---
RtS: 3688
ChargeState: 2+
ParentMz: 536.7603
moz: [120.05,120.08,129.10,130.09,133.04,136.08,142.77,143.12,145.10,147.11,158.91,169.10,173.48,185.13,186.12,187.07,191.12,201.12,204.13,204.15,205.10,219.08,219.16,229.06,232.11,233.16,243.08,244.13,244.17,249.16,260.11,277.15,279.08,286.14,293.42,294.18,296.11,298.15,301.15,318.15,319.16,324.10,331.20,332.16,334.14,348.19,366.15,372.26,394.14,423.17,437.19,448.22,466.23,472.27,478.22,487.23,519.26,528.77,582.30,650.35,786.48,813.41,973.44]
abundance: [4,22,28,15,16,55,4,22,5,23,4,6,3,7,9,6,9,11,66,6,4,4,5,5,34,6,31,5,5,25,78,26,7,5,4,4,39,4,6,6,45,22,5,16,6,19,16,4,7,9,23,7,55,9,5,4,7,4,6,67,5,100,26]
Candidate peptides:
* VC[Carbamidomethyl]YIAFDGK: 99%
Mods: carbamidomethylation on C2
Calculated monoisotopic mass: 1071.5059 Da
Explained intensity: 78%
Backbone bonds with an ion: 7 of 8
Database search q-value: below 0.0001
Protein's organism: Trichoplusia ni
Neutral mass: 1071.506 Da
Order not shown by the fragments: I4-A5
Peak annotations: y7+ = 813.41, b2+ = 260.11, y6+ = 650.35, y2+ = 204.13, y4+ = 466.23, imm. Y = 136.08, y3+ = 319.16, C[Carbamidomethyl]Y-CO internal = 296.11, a2+ = 232.11, y1-H2O+ = 129.10, y8+ = 973.44, YI internal = 277.15, YI-CO internal = 249.16, C[Carbamidomethyl]YI internal = 437.19, y1+ = 147.11, C[Carbamidomethyl]Y internal = 324.10, imm. F = 120.08, YIA internal = 348.19, imm. C(cam) = 133.04, y1-NH3+ = 130.09, y2-H2O+ = 186.12, b3+ = 423.17, y4-H2O+ = 448.22, y5-H2O+ = 519.26, IA internal = 185.13, AFD internal = 334.14, y3-H2O+ = 301.15, y8-H2O++ = 478.22, y8++ = 487.23

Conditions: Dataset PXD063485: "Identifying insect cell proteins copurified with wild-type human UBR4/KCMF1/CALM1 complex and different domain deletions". Sample from Trichoplusia ni. Digestion was done with trypsin. The peptide ions were fragmented by HCD; the mass spectrometer was Orbitrap Exploris 480.